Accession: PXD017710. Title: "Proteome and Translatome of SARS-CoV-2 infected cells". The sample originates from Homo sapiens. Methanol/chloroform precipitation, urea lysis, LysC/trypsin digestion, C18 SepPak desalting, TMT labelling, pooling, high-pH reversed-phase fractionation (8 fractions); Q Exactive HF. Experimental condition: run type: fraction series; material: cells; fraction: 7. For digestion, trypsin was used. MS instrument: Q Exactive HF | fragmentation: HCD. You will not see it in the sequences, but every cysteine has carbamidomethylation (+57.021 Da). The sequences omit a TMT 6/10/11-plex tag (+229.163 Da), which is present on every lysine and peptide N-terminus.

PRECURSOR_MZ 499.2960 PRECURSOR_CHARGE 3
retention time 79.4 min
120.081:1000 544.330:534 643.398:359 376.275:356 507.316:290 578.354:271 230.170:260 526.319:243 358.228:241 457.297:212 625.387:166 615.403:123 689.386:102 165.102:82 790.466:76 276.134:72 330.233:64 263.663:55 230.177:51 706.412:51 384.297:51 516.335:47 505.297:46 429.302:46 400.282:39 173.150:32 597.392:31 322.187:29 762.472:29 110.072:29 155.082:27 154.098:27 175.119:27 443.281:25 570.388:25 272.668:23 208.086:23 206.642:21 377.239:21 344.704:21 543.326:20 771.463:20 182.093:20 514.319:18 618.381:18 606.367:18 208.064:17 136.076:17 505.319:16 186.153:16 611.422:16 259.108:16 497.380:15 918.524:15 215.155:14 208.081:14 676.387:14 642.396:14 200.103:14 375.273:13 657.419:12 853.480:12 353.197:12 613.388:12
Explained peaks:
ion	m/z
imm. F	120.081
internal QA	200.103
whole tag	230.170
internal FQ	276.134
a1	330.233
b1	358.228
y1	376.275
a2	429.302
b2	457.297
y2	507.316
a3	516.335
b3-H2O	526.319
b3	544.330
y3	578.354
a4	615.403
b4-H2O	625.387
b4	643.398
y4-NH3	689.386
y4	706.412
a5	762.472
b5	790.466
y5	853.480
b6	918.524
Candidate: QVSVFQAMK
Match probability: 99%
Calculated monoisotopic mass: 1494.8634 Da | Error: +1.8 ppm | Share of listed intensity explained: 82% | Source protein: Epiplakin (EPPK1, P58107) | Location: 1019-1027 | Organism: Homo sapiens | Observed mass: 1494.866 Da